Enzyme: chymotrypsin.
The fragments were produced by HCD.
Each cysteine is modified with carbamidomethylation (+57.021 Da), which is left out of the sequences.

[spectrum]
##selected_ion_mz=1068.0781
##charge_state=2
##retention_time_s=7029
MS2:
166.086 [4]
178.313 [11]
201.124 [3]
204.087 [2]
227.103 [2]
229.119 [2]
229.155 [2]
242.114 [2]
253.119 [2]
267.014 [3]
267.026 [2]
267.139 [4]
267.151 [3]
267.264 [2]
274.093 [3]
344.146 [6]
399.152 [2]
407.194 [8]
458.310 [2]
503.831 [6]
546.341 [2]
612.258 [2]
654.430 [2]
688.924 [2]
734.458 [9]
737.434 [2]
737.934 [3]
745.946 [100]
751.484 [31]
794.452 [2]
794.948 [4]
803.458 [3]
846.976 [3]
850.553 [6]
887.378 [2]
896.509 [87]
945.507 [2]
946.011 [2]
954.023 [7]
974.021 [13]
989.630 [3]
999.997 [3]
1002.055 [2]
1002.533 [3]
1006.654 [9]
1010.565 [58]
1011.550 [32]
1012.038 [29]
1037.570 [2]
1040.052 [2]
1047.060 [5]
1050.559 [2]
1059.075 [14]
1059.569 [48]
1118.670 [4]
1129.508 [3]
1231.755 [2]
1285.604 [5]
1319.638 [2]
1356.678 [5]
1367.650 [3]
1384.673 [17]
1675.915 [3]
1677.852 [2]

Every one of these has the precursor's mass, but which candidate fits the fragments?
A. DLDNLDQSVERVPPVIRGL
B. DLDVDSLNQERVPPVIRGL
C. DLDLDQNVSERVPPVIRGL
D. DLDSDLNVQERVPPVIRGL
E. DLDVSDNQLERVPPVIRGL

E, i.e. DLDVSDNQLERVPPVIRGL. Matching the b and y ions to the spectrum gives 17 for A, 19 for B, 17 for C, 17 for D and 22 for E.

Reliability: firm, 99%
Assignments:
745.946 → y(13)^2
896.509 → y(16)^2
1010.565 → y(18)^2
1059.569 → precursor-NH3^2
751.484 → y(7)
1384.673 → b(12)
1059.075 → precursor-H2O^2
974.021 → b(17)^2
1006.654 → y(9)
734.458 → y(7)-NH3
954.023 → y(17)^2
344.146 → b(3)
850.553 → y(8)
503.831 → y(9)^2
1285.604 → b(11)
1356.678 → a(12)
1118.670 → y(10)-NH3
794.948 → y(14)-NH3^2
1002.533 → b(18)^2
1367.650 → b(12)-NH3
846.976 → y(15)^2
201.124 → a(2)
1675.915 → y(15)-NH3
989.630 → y(9)-NH3
803.458 → y(14)^2
737.934 → y(13)-NH3^2+i
1129.508 → b(10)
946.011 → y(17)-NH3^2+i
1677.852 → b(15)
887.378 → b(8)
688.924 → y(12)^2
794.452 → y(14)-H2O^2
458.310 → y(4)
1002.055 → y(18)-NH3^2
737.434 → y(13)-NH3^2
1231.755 → y(11)-NH3
654.430 → y(6)
229.119 → b(2)
945.507 → y(17)-NH3^2